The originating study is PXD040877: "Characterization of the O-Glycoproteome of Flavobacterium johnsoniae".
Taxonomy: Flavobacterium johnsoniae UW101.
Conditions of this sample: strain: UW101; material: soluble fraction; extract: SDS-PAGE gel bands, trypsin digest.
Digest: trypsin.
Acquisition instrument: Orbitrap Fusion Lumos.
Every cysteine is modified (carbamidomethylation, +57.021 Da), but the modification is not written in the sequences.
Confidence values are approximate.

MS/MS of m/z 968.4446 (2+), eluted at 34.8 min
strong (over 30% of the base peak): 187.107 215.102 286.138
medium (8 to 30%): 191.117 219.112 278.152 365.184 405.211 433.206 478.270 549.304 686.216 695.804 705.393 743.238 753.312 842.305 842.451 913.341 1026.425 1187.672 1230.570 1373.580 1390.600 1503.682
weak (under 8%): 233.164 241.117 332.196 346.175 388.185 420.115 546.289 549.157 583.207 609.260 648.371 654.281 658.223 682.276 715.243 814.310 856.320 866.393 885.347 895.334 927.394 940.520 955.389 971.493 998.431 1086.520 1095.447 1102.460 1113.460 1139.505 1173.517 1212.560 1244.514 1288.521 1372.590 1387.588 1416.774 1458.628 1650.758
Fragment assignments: y2+ +MK = 278.152 | y3+ +S = 365.184 | y4+ +I = 478.270 | y5+ +A = 549.304 | y6+ +V = 648.371 | y7+ +G = 705.393 | y8+ +H = 842.451 | y9+ +E = 971.493 | y10+ +D = 1086.520 | y12+ +GS = 1230.570 | y13+ +C = 1390.600 | y13++ = 695.804 | y14+ +I = 1503.682 | y15+ +F = 1650.758 | b2+ +DV = 215.102 | b3+ +A = 286.138 | b4+ +F = 433.206 | b5+ +I = 546.289 | b12+ = 1288.521 | b13+ +V = 1387.588 | b14+ +A = 1458.628 | y12-H2O+ = 1212.560 | y13-H2O+ = 1372.590 | y13-NH3+ = 1373.580 | a2+ = 187.107 | a4+ = 405.211 | internal AF-CO = 191.117 | internal AF = 219.112 | internal AFI = 332.196 | internal CGSD = 420.115
Possible identities:
1) DVAFICGSDEHGVAISMK 99%
Mods: only the fixed ones
Molecular formula: C82H130N22O28S2
Calculated mass: 1934.8866 Da
Error: -6.2 ppm
Matched intensity: 68%
Cleavages seen: 14 of 17
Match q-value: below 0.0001
Measured neutral mass: 1934.875 Da